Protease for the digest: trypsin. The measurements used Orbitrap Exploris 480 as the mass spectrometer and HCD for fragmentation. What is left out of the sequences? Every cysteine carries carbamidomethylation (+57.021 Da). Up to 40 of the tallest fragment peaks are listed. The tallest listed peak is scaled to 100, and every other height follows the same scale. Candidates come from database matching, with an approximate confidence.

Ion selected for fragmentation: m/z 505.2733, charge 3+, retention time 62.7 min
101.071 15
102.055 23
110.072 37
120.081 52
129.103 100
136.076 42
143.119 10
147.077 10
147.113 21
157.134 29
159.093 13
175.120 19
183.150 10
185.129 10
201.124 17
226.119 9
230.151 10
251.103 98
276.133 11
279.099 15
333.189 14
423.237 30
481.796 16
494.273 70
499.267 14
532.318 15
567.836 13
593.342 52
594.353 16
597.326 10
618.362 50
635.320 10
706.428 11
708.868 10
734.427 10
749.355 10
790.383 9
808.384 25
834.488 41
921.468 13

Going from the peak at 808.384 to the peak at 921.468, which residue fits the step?
A difference of 113.084 is observed; it matches leucine or isoleucine (L/I), residue mass 113.084.

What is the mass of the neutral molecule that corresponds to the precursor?
It comes to 1512.798 Da, via (m/z − 1.00728) × 3.

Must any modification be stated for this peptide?
No, nothing to report.

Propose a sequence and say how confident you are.
- DYTATKGAIVAFTR (almost certain, 99%)

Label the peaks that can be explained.
120.081 imm F
136.076 imm Y
157.134 int(AI-CO)
175.120 y1
185.129 int(AI)
230.151 int(TK)
251.103 a2
279.099 b2
423.237 y3
481.796 y9^2
494.273 y4
499.267 precursor-H2O^3
532.318 y10^2
567.836 y11^2
593.342 y5
618.362 y12^2
706.428 y6
790.383 b8-H2O
808.384 b8
834.488 y8
921.468 b9